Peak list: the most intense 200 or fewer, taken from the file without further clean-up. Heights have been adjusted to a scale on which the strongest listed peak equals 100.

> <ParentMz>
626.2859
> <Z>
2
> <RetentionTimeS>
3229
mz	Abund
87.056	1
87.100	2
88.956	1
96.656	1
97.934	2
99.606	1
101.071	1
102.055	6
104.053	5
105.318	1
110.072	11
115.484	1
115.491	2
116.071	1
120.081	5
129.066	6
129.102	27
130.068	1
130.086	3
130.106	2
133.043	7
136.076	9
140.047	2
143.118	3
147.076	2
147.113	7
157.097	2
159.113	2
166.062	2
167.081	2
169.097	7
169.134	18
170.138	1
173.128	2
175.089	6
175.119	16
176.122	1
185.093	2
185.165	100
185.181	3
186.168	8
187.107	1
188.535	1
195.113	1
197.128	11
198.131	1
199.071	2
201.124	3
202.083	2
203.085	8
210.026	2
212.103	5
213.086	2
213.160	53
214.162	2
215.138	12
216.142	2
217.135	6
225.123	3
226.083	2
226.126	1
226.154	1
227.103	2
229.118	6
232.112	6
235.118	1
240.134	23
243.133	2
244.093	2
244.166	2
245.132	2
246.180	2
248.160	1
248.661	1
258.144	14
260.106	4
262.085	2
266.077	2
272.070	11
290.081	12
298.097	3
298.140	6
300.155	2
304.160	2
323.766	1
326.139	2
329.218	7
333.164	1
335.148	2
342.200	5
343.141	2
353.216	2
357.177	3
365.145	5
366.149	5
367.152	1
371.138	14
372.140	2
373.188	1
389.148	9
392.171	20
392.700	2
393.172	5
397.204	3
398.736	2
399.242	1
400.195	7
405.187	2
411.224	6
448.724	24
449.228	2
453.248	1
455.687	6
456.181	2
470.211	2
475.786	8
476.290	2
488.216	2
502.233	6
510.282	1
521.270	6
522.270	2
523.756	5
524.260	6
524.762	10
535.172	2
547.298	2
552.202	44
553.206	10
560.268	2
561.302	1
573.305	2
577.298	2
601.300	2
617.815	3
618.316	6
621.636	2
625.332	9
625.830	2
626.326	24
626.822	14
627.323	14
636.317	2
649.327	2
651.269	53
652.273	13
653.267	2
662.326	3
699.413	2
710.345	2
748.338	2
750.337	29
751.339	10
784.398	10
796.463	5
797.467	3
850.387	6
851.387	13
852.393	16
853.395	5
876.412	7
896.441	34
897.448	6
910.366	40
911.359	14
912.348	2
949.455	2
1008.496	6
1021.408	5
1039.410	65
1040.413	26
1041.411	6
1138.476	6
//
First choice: IVEC(+57.02)VVC(+57.02)GC(+57.02)R 99%
Calculated mass: 1250.5570 Da
Precursor error: +0.2 ppm
Explained intensity: 50%
Backbone bonds with an ion: 9 of 9
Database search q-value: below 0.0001
Taxon: Nematostella vectensis
Neutral mass: 1250.557 Da
Residues the ladder does not order: none
Ion assignments: 185.165 = a(2)+, 1039.410 = y(8)+, 651.269 = y(5)+, 213.160 = b(2)+, 552.202 = y(4)+, 910.366 = y(7)+, 750.337 = y(6)+, 1040.413 = y(8)+ 13C, 392.171 = y(3)+, 175.119 = y(1)+, 371.138 = internal-VEC(+57.02)-H2O, 652.273 = y(5)+ 13C, 290.081 = internal-EC(+57.02), 272.070 = internal-EC(+57.02)-H2O, 751.339 = y(6)+ 13C, 553.206 = y(4)+ 13C, 389.148 = internal-VEC(+57.02), 186.168 = a(2)+ 13C, 133.043 = imm C(cam), 1138.476 = y(9)+, 502.233 = b(4)+, 229.118 = internal-VE, 232.112 = internal-C(+57.02)V-CO, 102.055 = imm E, 455.687 = y(7)++, 1041.411 = y(8)+ 13C2, 1021.408 = y(8)-H2O+, 342.200 = b(3)+, 393.172 = y(3)+ 13C, 260.106 = internal-C(+57.02)V, 201.124 = internal-VE-CO, 488.216 = internal-VEC(+57.02)V, 601.300 = b(5)+, 535.172 = y(4)-NH3+, 335.148 = y(2)+, 262.085 = internal-EC(+57.02)-CO, 326.139 = y(5)++, 214.162 = b(2)+ 13C, 372.140 = internal-VEC(+57.02)-H2O 13C, 573.305 = a(5)+, 176.122 = y(1)+ 13C
Looks chimeric with: VSAVPHDLQMR/2 at m/z 626.83, with 187.107 = b(2)+, 258.144 = b(3)+, 547.298 = y(4)+, 662.326 = y(5)+, 896.441 = y(7)+

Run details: The sample analysed here came from Nematostella vectensis. The digestion used trypsin. For these measurements the instrument was Q Exactive and fragmentation was done by HCD.